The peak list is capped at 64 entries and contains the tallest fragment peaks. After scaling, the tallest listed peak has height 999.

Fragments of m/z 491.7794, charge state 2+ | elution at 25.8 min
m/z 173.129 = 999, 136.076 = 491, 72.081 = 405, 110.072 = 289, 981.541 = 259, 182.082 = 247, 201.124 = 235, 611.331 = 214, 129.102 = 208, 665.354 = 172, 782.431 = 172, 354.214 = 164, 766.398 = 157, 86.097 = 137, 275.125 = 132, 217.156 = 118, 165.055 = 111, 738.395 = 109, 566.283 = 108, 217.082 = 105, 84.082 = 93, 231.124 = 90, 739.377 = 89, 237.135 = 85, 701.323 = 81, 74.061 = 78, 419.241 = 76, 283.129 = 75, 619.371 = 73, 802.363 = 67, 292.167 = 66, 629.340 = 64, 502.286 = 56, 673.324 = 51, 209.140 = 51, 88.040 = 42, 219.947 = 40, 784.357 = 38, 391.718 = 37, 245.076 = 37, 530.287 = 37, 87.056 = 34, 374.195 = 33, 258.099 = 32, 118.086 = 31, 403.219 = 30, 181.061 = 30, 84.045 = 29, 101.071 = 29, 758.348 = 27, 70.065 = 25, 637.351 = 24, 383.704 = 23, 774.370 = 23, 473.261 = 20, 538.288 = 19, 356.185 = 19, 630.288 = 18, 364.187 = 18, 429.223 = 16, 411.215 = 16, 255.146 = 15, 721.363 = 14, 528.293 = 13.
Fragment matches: 118.086 y1, 217.156 y2, 354.214 y3, 619.371 y5, 782.431 y6, 391.718 y6^2, 201.124 b2, 364.187 b3, 629.340 b5, 766.398 b6, 383.704 b6^2, 473.261 y4-H2O, 611.331 b5-H2O, 173.129 a2, 209.140 HV-CO internal, 237.135 HV internal, 275.125 HH internal, 292.167 YK internal, 374.195 HHV internal, 403.219 KHH internal, 429.223 YKH internal, 502.286 KHHV internal, 566.283 YKHH internal, 72.081 Imm-V, 84.082 Imm-K-NH3, 86.097 Imm-L/I, 110.072 Imm-H, 136.076 Imm-Y
Peptide call: SLYKHHVV (confidence 0.95)
Elemental formula: C46H71N13O11
Calculated monoisotopic mass: 981.5396 Da
Mass error: +4.7 ppm
Explained intensity: 64%
Backbone bonds with an ion: 5 of 7
Order not shown by the fragments: S1-L2, K4-H5

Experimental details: The biological source of the sample is Homo sapiens. Sample conditions: extract: MHC class I immunoprecipitated peptides. No enzymatic digestion preceded the measurement of these peptides. The spectra were recorded on orbitrap.